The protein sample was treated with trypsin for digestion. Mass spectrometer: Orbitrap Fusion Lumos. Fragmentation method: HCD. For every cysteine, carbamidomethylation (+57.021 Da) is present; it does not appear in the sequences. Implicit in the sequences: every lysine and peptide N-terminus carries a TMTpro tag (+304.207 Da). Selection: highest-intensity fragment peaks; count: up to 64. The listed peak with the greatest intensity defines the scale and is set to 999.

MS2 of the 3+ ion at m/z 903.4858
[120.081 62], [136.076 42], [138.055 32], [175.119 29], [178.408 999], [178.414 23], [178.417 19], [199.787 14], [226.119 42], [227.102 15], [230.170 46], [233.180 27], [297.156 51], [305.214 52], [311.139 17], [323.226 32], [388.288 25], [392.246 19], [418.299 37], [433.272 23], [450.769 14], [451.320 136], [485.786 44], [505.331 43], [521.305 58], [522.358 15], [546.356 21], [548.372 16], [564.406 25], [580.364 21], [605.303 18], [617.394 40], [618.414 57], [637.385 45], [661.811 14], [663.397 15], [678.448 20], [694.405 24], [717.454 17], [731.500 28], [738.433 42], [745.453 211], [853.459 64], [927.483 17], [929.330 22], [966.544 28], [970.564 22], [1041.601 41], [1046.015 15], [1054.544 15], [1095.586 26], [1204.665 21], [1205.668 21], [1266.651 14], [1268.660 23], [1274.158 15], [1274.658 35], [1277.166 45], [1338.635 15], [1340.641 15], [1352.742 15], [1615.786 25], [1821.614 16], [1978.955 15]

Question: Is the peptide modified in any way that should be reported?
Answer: None to report.

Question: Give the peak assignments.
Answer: 745.453 -> b4 | 451.320 -> y1 | 853.459 -> y5 | 120.081 -> imm F | 305.214 -> intact tag | 297.156 -> internal AQP | 637.385 -> y3 | 226.119 -> internal PGA | 136.076 -> imm Y | 738.433 -> y4 | 1041.601 -> b8 | 617.394 -> b3 | 966.544 -> y6 | 1095.586 -> y7 | 433.272 -> b1 | 970.564 -> b7 | 546.356 -> b2 | 1205.668 -> b9 M+1 | 580.364 -> y2 | 1204.665 -> b9 | 717.454 -> a4

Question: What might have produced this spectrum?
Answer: {"QIAQPGAAYFYVELDTGEK": "99%"}

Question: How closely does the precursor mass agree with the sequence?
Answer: Theoretical m/z 903.4858; mass error +0.1 ppm.

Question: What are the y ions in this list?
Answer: y1, y2, y3, y4, y5, y6 and y7.

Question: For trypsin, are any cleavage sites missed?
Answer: None were missed.

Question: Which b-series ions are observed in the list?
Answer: b1, b2, b3, b4, b7, b8 and b9.